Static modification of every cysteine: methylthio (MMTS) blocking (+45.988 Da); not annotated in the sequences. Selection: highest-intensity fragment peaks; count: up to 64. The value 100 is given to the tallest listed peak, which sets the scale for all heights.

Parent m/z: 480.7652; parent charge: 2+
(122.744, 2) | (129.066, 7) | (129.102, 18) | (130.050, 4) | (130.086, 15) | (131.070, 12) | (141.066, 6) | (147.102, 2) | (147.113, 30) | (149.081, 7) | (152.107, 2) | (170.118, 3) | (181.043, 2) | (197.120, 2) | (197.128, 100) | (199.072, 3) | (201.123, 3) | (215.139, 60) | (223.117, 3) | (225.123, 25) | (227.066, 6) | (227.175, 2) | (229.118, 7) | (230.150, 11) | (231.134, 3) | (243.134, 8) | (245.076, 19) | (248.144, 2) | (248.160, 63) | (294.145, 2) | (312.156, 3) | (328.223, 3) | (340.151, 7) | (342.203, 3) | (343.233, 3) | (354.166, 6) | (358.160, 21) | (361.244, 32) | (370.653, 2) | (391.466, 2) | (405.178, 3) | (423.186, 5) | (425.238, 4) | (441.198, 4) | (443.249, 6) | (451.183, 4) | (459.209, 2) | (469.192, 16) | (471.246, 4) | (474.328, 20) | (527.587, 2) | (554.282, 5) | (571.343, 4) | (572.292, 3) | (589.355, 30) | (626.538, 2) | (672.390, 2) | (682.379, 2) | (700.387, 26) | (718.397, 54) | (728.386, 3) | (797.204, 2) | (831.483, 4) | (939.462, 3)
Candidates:
1. ELEDLLTK (99%)
Modified residues: none
Monoisotopic mass: 959.5175 Da
Explained intensity: 71%
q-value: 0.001
Observed mass: 959.516 Da
Peak annotations:
129.102: y1-H2O
130.086: y1-NH3
147.113: y1
201.123: internal DL-CO
215.139: a2
225.123: b2-H2O
227.066: internal ED-H2O
227.175: internal LL
229.118: internal DL
230.150: y2-H2O
231.134: y2-NH3
243.134: b2
245.076: internal ED
248.160: y2
328.223: internal LLT
340.151: internal LED-H2O
342.203: internal DLL
343.233: y3-H2O
354.166: b3-H2O
358.160: internal LED
361.244: y3
443.249: internal DLLT
469.192: b4-H2O
471.246: internal LEDL
474.328: y4
571.343: y5-H2O
589.355: y5
700.387: y6-H2O
718.397: y6
831.483: y7

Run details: organism=Marchantia polymorpha. The peptides come from proteins digested with trypsin. Instrument: Orbitrap Exploris 480, HCD.